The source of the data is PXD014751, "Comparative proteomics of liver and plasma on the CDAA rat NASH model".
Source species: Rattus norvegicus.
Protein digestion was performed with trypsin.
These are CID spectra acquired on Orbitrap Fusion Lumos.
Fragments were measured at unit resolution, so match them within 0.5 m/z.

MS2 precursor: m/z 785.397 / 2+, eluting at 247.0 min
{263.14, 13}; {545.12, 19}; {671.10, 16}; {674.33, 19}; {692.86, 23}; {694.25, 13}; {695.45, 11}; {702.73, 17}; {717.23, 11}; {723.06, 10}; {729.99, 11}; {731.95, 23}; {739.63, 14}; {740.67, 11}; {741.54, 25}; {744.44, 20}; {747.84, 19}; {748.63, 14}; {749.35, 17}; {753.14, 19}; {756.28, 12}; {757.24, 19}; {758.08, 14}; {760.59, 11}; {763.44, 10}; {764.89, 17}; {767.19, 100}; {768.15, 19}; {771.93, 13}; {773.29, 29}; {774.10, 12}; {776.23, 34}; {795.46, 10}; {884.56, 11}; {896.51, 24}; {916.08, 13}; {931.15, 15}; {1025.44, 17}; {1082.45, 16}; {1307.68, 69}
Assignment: (tmt)-IWGFYEGPQPF
ID confidence: low
Measured neutral mass: 1568.779 Da
Fragment annotation: 263.14 y_2, 545.12 y_5, 674.33 y_6, 776.23 parent-H2O^2+, 896.51 b_5, 1025.44 b_6, 1082.45 b_7, 1307.68 b_9